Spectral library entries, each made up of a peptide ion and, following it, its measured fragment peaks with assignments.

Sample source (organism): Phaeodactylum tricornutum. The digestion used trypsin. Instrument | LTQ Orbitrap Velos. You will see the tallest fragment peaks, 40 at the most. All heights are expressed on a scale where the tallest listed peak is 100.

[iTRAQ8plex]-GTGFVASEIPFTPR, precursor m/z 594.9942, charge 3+
102.055	9	Imm-E
175.119	3	y1
199.072	3	internal SE-H2O
217.082	7	internal SE
217.134	3	internal PF-CO
240.134	4	?
245.128	4	internal PF
255.145	10	y2-NH3
270.108	6	?
272.172	7	y2
309.174	21	y5++
334.188	5	?
346.177	5	internal PFT
356.193	3	y3-NH3
362.228	3	b1
373.219	5	y3
383.722	11	?
419.240	3	?
463.282	4	b2
520.297	30	b3
573.311	4	?
599.330	4	y5-H2O
600.318	3	y5-NH3
617.341	100	y5
639.375	10	a4
667.368	60	b4
730.424	14	y6
738.440	4	a5
766.435	26	b5
837.474	11	b6
859.469	6	y7
906.496	10	b7-H2O
924.505	5	b7
946.498	14	y8
999.533	3	y9-H2O
1017.535	14	y9
1025.556	3	a8
1035.541	6	b8-H2O
1053.550	20	b8
1166.634	3	b9
Est. probability: 0.99

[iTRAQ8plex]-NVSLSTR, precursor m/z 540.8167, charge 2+
110.071	73	?
112.087	19	Imm-R-NH3
136.075	21	?
141.093	23	?
143.100	19	?
145.102	32	?
153.109	21	?
157.097	17	?
158.092	31	y1-NH3
159.103	38	?
160.087	22	?
161.110	44	?
162.094	18	?
163.098	22	?
163.110	29	?
165.117	16	?
175.118	100	y1
201.184	70	?
203.183	39	?
205.144	17	?
205.190	18	?
214.117	28	?
219.194	31	?
221.194	17	?
259.139	20	y2-NH3
305.206	44	?
346.171	16	y3-NH3
376.245	39	?
419.252	62	b1
451.314	15	?
518.317	21	b2
563.313	28	y5
587.346	22	b3-H2O
605.349	21	b3
662.381	23	y6
672.364	18	?
776.422	100	?
934.524	26	?
936.523	23	?
938.532	23	?
Est. probability: 0.95

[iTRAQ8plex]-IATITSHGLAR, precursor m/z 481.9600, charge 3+
110.071	27	Imm-H
136.075	14	?
153.108	19	?
219.191	17	?
277.163	40	y5++
295.691	13	?
305.207	18	?
320.679	28	y6++
323.201	22	?
371.201	30	y7++
393.750	11	?
402.759	12	?
404.276	29	?
416.259	52	y4
418.292	27	b1
427.743	13	y8++
430.611	21	?
451.309	12	?
466.755	45	?
475.314	29	?
475.952	34	p-H2O+++
484.325	11	?
489.329	28	b2
497.282	45	?
502.273	100	?
508.335	29	?
551.810	39	?
553.318	42	y5
572.364	29	b3-H2O
576.323	67	?
577.319	14	?
588.396	25	?
590.376	64	b3
625.341	35	?
640.352	52	y6
675.393	61	?
703.459	18	b4
741.395	76	y7
822.456	34	?
823.470	15	?
Est. probability: 0.99

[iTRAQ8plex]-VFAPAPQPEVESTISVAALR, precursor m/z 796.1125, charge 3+
141.102	7	internal AP-CO
145.109	8	?
169.097	7	internal AP
175.119	15	y1
198.124	11	internal PQ-CO
201.184	9	?
219.194	14	?
221.194	7	?
226.119	51	internal PQ
227.103	46	internal PE
305.210	17	intact tag
326.171	20	internal PEV
360.222	9	?
404.279	36	b1
418.293	18	?
430.277	10	y4
451.315	9	?
455.214	17	internal PEVE
529.344	7	y5
548.371	8	?
551.346	28	b2
616.377	32	y6
622.384	79	b3
686.378	14	y13++
729.464	22	y7
745.513	8	?
762.480	12	a5
763.962	70	?
790.475	100	b5
830.511	16	y8
917.542	37	y9
987.600	7	?
1015.587	66	b7
1046.585	41	y10
1109.632	9	?
1145.652	29	y11
1222.718	7	?
1274.693	10	y12
1286.722	10	?
1371.745	76	y13
Est. probability: 0.99